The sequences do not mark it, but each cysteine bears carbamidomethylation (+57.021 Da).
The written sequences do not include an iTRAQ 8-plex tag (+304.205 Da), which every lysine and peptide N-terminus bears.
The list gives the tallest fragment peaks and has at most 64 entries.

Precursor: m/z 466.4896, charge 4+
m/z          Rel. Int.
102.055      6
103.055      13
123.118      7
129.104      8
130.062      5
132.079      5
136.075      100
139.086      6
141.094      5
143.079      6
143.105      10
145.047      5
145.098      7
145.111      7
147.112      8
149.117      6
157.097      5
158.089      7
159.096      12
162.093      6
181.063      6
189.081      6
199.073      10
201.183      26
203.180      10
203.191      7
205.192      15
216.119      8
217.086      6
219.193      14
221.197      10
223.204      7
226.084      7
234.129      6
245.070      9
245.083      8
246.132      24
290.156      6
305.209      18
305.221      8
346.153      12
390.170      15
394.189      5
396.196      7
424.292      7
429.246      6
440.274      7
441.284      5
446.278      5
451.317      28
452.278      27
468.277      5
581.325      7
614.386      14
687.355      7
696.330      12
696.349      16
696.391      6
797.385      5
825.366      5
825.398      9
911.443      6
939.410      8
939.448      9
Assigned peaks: E immonium 102.055; Y immonium 136.075; a1 424.292; y1 451.317; b1 452.278; b2 581.325; y2 614.386; b3 696.349; b4 825.398; a5 911.443; b5 939.448
Likeliest peptide: FEDENFYYK
Reliability: very high
Modifications: only the fixed ones | Bond coverage: 7 of 8 | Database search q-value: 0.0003 | Source protein: Peptidyl-prolyl cis-trans isomerase D (PPID, G3XEW7) | Residues: 103-111 | Species: Felis catus | Order not fixed by the main ion series: F6-Y7

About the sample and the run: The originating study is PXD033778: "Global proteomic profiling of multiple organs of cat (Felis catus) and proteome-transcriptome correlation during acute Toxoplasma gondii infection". Taxonomy: Felis catus. Conditions of this sample: time: 7 days post-infection. Proteins were subjected to digestion with trypsin. The peptides were measured on TripleTOF 5600.